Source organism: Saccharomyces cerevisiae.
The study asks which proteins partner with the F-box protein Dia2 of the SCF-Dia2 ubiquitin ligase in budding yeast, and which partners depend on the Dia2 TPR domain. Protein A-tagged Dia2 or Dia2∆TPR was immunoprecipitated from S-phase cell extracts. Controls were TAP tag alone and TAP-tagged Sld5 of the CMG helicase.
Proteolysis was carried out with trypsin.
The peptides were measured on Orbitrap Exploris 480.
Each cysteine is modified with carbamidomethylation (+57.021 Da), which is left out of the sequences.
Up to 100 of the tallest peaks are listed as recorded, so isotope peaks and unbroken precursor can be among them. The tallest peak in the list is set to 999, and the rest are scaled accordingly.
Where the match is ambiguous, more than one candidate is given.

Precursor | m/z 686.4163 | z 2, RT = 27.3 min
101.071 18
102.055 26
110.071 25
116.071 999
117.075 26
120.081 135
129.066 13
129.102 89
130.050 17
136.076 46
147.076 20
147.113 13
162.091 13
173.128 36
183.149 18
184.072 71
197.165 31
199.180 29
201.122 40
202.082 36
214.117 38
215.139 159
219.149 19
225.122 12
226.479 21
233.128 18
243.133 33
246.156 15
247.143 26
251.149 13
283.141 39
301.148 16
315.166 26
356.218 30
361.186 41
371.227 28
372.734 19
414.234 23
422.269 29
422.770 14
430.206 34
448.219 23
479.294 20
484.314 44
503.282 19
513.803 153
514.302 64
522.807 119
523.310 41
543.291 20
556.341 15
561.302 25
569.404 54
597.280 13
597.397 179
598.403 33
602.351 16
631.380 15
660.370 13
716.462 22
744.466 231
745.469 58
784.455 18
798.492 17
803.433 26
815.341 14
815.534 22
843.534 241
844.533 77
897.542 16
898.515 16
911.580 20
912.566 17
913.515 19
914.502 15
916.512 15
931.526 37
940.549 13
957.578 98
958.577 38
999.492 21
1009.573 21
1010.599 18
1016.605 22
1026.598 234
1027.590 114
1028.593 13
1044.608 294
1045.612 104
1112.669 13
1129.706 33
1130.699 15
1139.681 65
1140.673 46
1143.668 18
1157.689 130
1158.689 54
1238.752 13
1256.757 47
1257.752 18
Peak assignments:
y1 +P 116.071
y2 +V 215.139
b3 +KIE 371.227
b4 +L 484.314
b5 +I 597.397
b6 +F 744.466
b6++ 372.734
b7 +V 843.534
b7++ 422.269
b8 +N 957.578
b8++ 479.294
b9 +S 1044.608
b9++ 522.807
b10 +L 1157.689
b11 +V 1256.757
b8-NH3 940.549
b9-H2O 1026.598
b9-H2O++ 513.803
b10-H2O 1139.681
b11-H2O 1238.752
a5 569.404
a7 815.534
int. SL-CO 173.128
int. NS-H2O 184.072
int. SL 201.122
int. NS 202.082
int. VN 214.117
int. FV-CO 219.149
int. IE-H2O 225.122
int. IE 243.133
int. FV 247.143
int. VNS-H2O 283.141
int. VNS 301.148
int. NSL 315.166
int. IEL 356.218
int. FVN 361.186
int. VNSL 414.234
int. FVNS 448.219
int. ELIF 503.282
imm E 102.055
imm F 120.081
y1 isotope 117.075
b7++ isotope 422.770
b9-H2O++ isotope 514.302
b9++ isotope 523.310
b5 isotope 598.403
b6 isotope 745.469
b7 isotope 844.533
b8 isotope 958.577
b9 isotope 1045.612
b10 isotope 1158.689
b11 isotope 1257.752
Peptide candidates:
1) KIELIFVNSLVP: almost certain
Chemical formula: C66H110N14O17; Monoisotopic mass: 1370.8173 Da; Intensity explained: 80%; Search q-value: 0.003; Protein match: Protein DIA2 (DIA2, Q08496); Position in protein: 369-380